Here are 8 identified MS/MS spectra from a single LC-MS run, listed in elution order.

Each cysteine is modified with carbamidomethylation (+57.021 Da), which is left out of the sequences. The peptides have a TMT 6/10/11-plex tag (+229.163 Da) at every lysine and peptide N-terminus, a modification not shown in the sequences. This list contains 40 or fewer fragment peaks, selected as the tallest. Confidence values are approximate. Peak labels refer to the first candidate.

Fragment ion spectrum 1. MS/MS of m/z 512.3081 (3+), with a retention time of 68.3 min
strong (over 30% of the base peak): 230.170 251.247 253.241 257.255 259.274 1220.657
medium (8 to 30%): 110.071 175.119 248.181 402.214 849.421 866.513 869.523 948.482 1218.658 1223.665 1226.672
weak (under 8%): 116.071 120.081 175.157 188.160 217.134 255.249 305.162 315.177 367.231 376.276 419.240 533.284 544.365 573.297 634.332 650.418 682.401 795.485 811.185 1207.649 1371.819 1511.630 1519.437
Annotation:
mz,ion
120.081,imm. F
175.119,y1
230.170,whole tag
305.162,y2-NH3
402.214,y3-NH3
419.240,y3
533.284,y4
634.332,y5
849.421,y7
948.482,y8
Rank 1: KVSQTNPFR (90%)
Modified residues: only the fixed ones
Share of listed intensity explained: 19%
Residues whose order the peaks leave open: S3-Q4, P7-F8

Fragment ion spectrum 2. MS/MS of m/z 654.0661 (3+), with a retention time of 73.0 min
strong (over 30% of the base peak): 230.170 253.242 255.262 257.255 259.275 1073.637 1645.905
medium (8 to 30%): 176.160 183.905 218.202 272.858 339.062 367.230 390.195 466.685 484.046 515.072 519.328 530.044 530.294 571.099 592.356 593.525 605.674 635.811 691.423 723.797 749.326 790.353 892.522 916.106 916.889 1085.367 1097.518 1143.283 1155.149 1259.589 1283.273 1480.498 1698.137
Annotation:
mz,ion
230.170,whole tag
367.230,b1
530.294,b2
592.356,y3
691.423,y4
1073.637,y8
Rank 1: HYKPVSVVSEK (90%)
Modified residues: only the fixed ones
Share of listed intensity explained: 19%
Residues whose order the peaks leave open: P4-V7, S9-K11

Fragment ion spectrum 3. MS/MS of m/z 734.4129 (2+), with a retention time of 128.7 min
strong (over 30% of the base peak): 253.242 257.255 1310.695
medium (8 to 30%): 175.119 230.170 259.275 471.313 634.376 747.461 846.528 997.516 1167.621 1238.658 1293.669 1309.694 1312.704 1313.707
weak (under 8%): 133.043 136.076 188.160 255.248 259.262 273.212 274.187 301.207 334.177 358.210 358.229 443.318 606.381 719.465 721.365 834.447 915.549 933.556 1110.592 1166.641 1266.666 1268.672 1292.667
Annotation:
mz,ion
133.043,imm. C(cam)
136.076,imm. Y
175.119,y1
230.170,whole tag
273.212,a1
274.187,y2
301.207,b1
334.177,GLY internal
358.210,y3-NH3
358.229,b2
443.318,a3
471.313,b3
606.381,a4
634.376,b4
719.465,a5
721.365,y6
747.461,b5
834.447,y7
846.528,b6
915.549,b7-H2O
933.556,b7
997.516,y8
1110.592,y9
1167.621,y10
Rank 1: AGLYLVSCTVR (99%)
Modified residues: only the fixed ones
Share of listed intensity explained: 43%
Residues whose order the peaks leave open: C8-T9

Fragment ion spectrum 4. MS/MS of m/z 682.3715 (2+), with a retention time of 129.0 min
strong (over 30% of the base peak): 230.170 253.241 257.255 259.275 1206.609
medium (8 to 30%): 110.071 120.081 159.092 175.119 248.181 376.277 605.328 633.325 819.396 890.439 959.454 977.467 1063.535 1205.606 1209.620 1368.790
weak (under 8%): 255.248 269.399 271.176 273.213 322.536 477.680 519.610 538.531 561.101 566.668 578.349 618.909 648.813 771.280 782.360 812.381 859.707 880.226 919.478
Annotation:
mz,ion
159.092,imm. W
175.119,y1
230.170,whole tag
271.176,y2-NH3
273.213,a1
605.328,a5
633.325,b5
819.396,b6
890.439,b7
919.478,y8
959.454,b8-H2O
977.467,b8
1063.535,y10
Rank 1: AGSGMWASVIR (99%)
Modified residues: only the fixed ones
Share of listed intensity explained: 28%
Residues whose order the peaks leave open: G2-S3, G4-M5, V9-I10

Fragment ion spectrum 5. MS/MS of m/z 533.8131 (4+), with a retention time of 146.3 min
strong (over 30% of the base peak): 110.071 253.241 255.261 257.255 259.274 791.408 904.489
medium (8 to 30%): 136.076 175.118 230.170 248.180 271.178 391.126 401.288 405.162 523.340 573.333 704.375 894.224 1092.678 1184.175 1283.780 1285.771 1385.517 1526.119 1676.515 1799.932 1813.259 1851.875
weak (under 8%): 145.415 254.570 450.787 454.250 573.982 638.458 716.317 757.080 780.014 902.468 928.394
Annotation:
mz,ion
110.071,imm. H
136.076,imm. Y
175.118,y1
230.170,whole tag
271.178,y2-NH3
391.126,SMGD internal
401.288,y3
573.333,y5
704.375,y6
791.408,y7
904.489,y8
Rank 1: YKEVIHLSMGDILR (90%)
Modified residues: only the fixed ones
Share of listed intensity explained: 44%
Residues whose order the peaks leave open: Y1-H6, G10-D11

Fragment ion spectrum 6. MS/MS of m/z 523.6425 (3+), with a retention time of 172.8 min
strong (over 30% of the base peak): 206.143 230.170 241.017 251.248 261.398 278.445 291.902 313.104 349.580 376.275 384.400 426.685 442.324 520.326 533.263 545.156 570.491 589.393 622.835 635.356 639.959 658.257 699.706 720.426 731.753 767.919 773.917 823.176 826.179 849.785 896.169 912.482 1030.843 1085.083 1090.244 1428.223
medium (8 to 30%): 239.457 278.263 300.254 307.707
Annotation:
mz,ion
230.170,whole tag
376.275,y1
442.324,b2
520.326,y3
589.393,b3
635.356,y4
720.426,b4
Rank 1: VIFMLTDGSK (99%)
Modified residues: only the fixed ones
Share of listed intensity explained: 22%
Residues whose order the peaks leave open: V1-I2, L5-T6, G8-S9

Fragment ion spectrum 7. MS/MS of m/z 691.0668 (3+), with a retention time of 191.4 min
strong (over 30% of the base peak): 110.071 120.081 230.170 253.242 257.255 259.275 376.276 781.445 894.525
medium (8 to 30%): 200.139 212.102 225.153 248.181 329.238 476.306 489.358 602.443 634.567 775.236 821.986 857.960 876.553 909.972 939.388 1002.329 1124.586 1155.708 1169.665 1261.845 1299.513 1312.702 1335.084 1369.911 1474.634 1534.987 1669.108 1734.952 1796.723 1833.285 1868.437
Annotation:
mz,ion
120.081,imm. F
230.170,whole tag
329.238,b1
376.276,y1
476.306,b2
489.358,y2
602.443,y3
781.445,b5
894.525,b6
Rank 1: VFTFGIGDGASTSLIK (90%)
Modified residues: only the fixed ones
Share of listed intensity explained: 31%
Residues whose order the peaks leave open: T3-G5, G7-S13

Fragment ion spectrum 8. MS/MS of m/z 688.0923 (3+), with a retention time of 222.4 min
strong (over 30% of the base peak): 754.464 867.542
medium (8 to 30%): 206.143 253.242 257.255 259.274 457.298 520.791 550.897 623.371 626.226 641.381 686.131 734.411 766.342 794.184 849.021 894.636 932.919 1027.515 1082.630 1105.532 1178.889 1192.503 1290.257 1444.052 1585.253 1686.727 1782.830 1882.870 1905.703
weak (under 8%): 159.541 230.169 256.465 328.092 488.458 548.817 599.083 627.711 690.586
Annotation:
mz,ion
230.169,whole tag
457.298,b2
623.371,b4-H2O
641.381,b4
754.464,b5
867.542,b6
1082.630,y9
Rank 1: INPSLLISQLPLLQQR (90%)
Modified residues: only the fixed ones
Share of listed intensity explained: 36%
Residues whose order the peaks leave open: I1-N2, P3-S4, S8-R16

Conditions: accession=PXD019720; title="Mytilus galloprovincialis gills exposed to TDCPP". Sample from Mytilus galloprovincialis. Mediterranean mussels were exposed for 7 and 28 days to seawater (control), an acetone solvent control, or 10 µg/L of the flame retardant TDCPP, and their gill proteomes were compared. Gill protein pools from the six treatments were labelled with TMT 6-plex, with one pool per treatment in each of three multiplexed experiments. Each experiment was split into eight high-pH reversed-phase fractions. The sample: run type: fraction series; material: gills; mixed conditions: control, solvent control (acetone) and TDCPP 10 µg/L at 7 and 28 days; extract: high pH reversed-phase peptide fraction; fraction: fraction 8. The proteins had been digested by trypsin. MS instrument: LTQ Orbitrap Elite.